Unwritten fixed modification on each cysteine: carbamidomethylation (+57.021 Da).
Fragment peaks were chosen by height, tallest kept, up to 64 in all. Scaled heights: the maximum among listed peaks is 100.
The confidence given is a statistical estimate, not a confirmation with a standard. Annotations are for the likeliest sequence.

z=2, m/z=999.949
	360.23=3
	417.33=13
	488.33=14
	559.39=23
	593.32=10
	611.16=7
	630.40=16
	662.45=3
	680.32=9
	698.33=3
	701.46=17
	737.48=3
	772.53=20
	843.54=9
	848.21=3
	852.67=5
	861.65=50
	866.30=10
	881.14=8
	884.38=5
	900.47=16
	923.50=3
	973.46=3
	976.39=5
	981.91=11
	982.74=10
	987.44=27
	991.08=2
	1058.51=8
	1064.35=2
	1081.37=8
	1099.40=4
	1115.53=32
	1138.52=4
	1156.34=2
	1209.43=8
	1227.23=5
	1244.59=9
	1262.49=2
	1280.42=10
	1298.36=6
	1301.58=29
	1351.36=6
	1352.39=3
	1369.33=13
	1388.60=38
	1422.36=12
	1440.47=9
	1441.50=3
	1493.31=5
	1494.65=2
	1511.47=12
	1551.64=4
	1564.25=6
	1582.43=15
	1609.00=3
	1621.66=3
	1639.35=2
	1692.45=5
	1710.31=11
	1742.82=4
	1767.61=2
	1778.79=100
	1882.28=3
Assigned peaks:
- y4, 360.23
- y5, 417.33
- y6, 488.33
- y7, 559.39
- y8, 630.40
- y9, 701.46
- y10, 772.53
- y11, 843.54
- y12, 900.47
- y13, 987.44
- y14, 1058.51
- y15, 1115.53
- y16, 1244.59
- y17, 1301.58
- y18, 1388.60
- y19, 1551.64
- y21^2, 861.65
- y22, 1778.79
- b6, 611.16
- b7, 698.33
- b9, 884.38
- b12, 1099.40
- b13, 1156.34
- b15, 1298.36
- b16, 1369.33
- b17, 1440.47
- b18, 1511.47
- b19, 1582.43
- b22, 1767.61
- y22-18^2, 881.14
- b6-18, 593.32
- b7-18, 680.32
- b9-18, 866.30
- b10-18, 923.50
- b12-18, 1081.37
- b13-18, 1138.52
- b14-18, 1209.43
- b15-18, 1280.42
- b16-18, 1351.36
- b20-18, 1621.66
- p-18^2, 991.08
- b16-18 iso1, 1352.39
- b17 iso1, 1441.50
Peptide: GYGP[Oxidation]GYSGEGASGAAAAAAGAGGR (prob. 0.90)
PTMs: oxidation on P4
Formula: C82H123N27O32
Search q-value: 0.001
Protein match: Major ampullate spidroin 3C variant 1 (MaSp3C1, A0A8X6USJ2)
Position in protein: 413-436
Protein's organism: Nephila pilipes

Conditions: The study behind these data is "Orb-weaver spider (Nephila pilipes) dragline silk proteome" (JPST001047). organism=Nephila pilipes. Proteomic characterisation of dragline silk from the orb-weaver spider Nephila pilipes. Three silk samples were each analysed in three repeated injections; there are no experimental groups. Conditions of this sample: material: dragline silk. Protein digestion was performed with trypsin. Data were collected on LTQ Orbitrap. Fragment m/z values are accurate only to about 0.5.